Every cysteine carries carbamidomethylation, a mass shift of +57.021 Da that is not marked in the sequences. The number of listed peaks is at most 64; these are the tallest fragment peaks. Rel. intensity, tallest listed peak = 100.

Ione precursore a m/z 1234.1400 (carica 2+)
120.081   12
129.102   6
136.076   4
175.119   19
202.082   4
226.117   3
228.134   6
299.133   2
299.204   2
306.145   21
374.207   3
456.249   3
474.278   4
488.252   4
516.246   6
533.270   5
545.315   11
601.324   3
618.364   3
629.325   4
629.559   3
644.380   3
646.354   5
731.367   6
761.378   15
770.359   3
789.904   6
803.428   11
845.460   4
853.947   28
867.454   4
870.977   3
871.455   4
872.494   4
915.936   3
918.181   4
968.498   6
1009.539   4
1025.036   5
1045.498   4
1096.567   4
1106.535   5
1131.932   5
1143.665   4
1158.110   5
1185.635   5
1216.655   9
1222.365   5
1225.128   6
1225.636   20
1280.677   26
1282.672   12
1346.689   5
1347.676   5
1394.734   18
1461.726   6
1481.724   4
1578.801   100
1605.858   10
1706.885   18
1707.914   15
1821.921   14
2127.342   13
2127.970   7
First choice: TGFINLDKPSNPSSHEVVAWIR, 99%
Modified residues: none; Monoisotopic mass: 2466.2656 Da; Intensity explained: 65%; From protein: H/ACA ribonucleoprotein complex subunit DKC1 (DKC1, O60832); Residues: 89-110; Protein's organism: Homo sapiens
What each peak is: 175.119 (y1), 474.278 (y3), 545.315 (y4), 644.380 (y5), 872.494 (y7), 1009.539 (y8), 1280.677 (y11), 1394.734 (y12), 1481.724 (y13), 1578.801 (y14), 789.904 (y14^2), 1706.885 (y15), 853.947 (y15^2), 1821.921 (y16), 1025.036 (y18^2), 306.145 (b3), 533.270 (b5), 646.354 (b6), 761.378 (b7), 516.246 (b5-17), 629.325 (b6-17), 871.455 (b8-18), 1225.128 (precursor-18^2), 1225.636 (precursor-17^2), 202.082 (internal-SN), 228.134 (internal-IN), 299.133 (internal-PSN), 120.081 (imm(F))

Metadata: The biological material was derived from Homo sapiens. Sample conditions: run type: fraction series; strain: HEK293; material: cells; dose: 250 µg peptide; fraction: 06. Enzyme: trypsin. Peptide fragmentation: HCD.